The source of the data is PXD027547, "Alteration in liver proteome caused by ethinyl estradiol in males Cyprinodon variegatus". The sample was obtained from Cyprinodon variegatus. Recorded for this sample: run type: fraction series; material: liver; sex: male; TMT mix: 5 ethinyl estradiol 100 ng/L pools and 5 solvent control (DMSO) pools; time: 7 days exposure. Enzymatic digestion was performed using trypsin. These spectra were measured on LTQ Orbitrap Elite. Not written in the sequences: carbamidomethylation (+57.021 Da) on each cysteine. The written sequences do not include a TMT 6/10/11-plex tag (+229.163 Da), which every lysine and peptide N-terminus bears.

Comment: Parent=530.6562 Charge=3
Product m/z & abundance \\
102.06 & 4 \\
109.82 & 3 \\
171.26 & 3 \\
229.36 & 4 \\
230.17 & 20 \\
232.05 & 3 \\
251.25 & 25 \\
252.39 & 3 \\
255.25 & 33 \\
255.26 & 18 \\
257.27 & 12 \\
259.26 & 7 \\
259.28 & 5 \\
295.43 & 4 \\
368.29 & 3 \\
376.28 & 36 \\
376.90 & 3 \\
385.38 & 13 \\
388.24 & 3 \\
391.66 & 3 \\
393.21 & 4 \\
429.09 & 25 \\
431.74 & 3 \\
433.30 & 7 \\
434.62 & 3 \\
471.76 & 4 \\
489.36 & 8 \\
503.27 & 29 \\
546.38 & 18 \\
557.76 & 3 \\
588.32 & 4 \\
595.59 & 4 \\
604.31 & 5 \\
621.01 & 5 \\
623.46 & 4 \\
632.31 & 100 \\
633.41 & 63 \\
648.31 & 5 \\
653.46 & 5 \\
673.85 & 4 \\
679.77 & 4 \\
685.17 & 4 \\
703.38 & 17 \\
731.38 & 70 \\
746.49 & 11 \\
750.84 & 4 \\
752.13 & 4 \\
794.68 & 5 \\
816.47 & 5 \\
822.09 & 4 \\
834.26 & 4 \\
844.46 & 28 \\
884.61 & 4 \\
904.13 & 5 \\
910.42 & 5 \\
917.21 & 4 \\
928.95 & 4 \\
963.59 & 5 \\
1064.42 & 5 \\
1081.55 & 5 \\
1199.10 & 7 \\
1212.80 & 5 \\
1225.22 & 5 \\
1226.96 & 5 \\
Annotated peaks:
y1 +K: 376.28
y2 +I: 489.36
y3 +G: 546.38
y4 +S: 633.41
y5 +I: 746.49
b2 +SA: 388.24
b3 +D: 503.27
b4 +E: 632.31
b5 +V: 731.38
b6 +L: 844.46
a5: 703.38
a6: 816.47
Imm-E: 102.06
tag ion: 230.17
Possible peptides: {"SADEVLISGIK": 0.99}
Calculated monoisotopic mass: 1588.9442 Da
Precursor error: +1.6 ppm
Intensity explained: 57%
Bonds covered: 9 of 10
From protein: Sorting nexin (A0A3Q2CCK5)
Residues: 187-197
Observed mass: 1588.947 Da